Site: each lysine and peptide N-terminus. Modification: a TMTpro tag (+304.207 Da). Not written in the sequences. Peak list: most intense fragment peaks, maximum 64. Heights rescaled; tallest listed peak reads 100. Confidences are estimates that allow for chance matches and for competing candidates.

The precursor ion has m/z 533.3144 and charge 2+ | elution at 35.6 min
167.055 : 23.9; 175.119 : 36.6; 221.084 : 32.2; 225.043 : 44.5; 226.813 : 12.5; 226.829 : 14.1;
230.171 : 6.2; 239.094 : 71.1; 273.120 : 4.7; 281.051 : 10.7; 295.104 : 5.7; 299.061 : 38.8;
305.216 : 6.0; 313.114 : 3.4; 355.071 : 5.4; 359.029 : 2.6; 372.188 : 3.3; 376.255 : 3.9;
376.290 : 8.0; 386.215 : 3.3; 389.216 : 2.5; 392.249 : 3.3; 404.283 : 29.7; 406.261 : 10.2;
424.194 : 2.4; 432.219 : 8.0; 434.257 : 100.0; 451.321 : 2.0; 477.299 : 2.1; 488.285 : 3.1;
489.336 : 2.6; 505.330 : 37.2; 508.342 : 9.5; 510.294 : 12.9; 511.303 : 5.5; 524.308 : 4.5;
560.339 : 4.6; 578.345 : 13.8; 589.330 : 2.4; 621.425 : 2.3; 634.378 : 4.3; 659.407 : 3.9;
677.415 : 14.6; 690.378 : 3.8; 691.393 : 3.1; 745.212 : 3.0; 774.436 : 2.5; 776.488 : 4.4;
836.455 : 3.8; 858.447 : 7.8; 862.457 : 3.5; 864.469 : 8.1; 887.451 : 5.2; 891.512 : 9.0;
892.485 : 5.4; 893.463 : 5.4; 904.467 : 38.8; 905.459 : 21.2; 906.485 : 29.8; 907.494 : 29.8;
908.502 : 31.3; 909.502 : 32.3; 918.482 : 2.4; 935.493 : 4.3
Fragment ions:
y1+ 175.119
b4+ 677.415
b3+ 578.345
b6+ 891.512
intact tag 305.216
y2-NH3+ 273.120
b3-H2O+ 560.339
precursor-H2O++ 524.308
b5+ 776.488
b1+ 376.255
b4-H2O+ 659.407
y6+ 690.378
y3-NH3+ 372.188
y4+ 488.285
y3+ 389.216
y5+ 589.330
b2+ 477.299
Assignment: ATTVVDR - 0.90
PTMs: only the fixed ones | Chemical formula: C39[13C]7H81N11[15N]2O15 | Calculated monoisotopic mass: 1064.6151 Da | Precursor mass error: -0.8 ppm | Matched intensity: 14% | Bonds covered: 6 of 6 | Source protein: UDP-N-acetylmuramoyl-L-alanyl-D-glutamate--2,6-diaminopimelate ligase (murE, Q6MIF4) | Residues the ladder does not order: none

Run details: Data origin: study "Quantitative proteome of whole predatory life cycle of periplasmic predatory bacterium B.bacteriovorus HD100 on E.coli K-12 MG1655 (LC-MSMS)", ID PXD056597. Sample organism: Bdellovibrio bacteriovorus HD100. The sample: strain: HD100 and K-12 MG1655; material: cell pellet; genotype: wild type; medium: Ca/HEPES buffer. The peptides come from proteins digested with trypsin. MS used: Orbitrap Fusion Lumos.